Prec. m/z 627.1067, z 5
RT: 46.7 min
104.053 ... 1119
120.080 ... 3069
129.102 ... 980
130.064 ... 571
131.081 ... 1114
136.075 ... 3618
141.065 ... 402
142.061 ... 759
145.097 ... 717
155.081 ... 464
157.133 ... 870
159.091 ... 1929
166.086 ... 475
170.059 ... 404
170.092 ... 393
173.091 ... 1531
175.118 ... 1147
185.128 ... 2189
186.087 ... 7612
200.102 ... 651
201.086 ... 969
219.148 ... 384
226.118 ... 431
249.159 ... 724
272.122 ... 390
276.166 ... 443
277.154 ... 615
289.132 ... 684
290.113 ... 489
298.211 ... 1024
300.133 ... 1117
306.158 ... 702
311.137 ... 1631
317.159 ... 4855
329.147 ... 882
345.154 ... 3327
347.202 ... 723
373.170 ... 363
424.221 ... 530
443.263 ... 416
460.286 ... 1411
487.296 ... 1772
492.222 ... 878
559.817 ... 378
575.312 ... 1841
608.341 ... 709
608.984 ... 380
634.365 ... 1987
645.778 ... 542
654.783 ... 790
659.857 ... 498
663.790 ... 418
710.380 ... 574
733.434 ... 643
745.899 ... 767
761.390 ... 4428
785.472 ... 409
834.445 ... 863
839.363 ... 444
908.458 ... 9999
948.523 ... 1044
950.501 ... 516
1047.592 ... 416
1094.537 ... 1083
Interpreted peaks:
175.118  y1
487.296  y4
634.365  y5
733.434  y6
948.523  y8
1047.592  y9
559.817  y10²⁺
659.857  y12²⁺
710.380  y13²⁺
745.899  y14²⁺
663.790  b11²⁺
839.363  b7-NH3
654.783  b11-H2O²⁺
272.122  int(AEA)
290.113  int(SMA)
373.170  int(ATAE)
104.053  immonium M
120.080  immonium F
136.075  immonium Y
Possible sequences:
  QYDVHNVYGYSMAIATAEAVNTVFPSKR	0.90
PTMs: none; Theoretical neutral mass: 3130.5182 Da; Precursor mass error: -6.7 ppm; Matched intensity: 24%; Bond coverage: 11 of 27; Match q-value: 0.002; Protein match: Maltase-glucoamylase (MGAM, A0A3Q2LDB5); Position in protein: 607-634

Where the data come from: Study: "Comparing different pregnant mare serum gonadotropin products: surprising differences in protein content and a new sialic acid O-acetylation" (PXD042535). Taxonomy: Equus caballus. Conditions of this sample: material: pregnant mare serum gonadotropin product; product: company A. Protein cleavage by trypsin. These spectra were measured on Q Exactive.